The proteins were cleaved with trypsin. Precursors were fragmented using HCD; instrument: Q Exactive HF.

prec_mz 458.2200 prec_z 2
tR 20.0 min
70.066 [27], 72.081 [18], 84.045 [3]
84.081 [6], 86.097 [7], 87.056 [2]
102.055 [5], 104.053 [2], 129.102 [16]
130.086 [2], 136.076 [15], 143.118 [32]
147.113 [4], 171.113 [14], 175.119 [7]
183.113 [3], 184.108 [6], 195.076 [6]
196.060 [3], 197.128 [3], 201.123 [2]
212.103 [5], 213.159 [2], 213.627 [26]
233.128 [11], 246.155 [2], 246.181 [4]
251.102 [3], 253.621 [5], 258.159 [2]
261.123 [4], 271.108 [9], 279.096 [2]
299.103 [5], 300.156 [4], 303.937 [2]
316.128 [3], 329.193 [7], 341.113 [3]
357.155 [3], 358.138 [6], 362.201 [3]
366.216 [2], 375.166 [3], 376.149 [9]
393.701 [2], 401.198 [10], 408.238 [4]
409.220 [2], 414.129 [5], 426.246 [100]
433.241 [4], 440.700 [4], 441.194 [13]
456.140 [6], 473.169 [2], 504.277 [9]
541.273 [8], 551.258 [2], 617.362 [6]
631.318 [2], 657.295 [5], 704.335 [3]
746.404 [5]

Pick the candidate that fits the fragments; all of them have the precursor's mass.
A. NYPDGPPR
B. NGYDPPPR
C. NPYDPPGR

NPYDPPGR, candidate C. b and y ions matched to peaks: 6 for A, 2 for B and 9 for C.

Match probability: 99%
Assignments: [(70.066, "immonium P"), (87.056, "a1"), (136.076, "immonium Y"), (175.119, "y1"), (184.108, "a2"), (195.076, "b2-NH3"), (212.103, "b2"), (213.627, "y4²⁺"), (233.128, "int PY-CO"), (251.102, "int YD-CO"), (261.123, "int PY"), (279.096, "int YD"), (329.193, "y3"), (357.155, "b3-H2O"), (358.138, "b3-NH3"), (375.166, "b3"), (376.149, "int PYD"), (401.198, "y7²⁺"), (408.238, "y4-H2O"), (409.220, "y4-NH3"), (426.246, "y4"), (473.169, "b4-NH3"), (541.273, "y5"), (704.335, "y6")]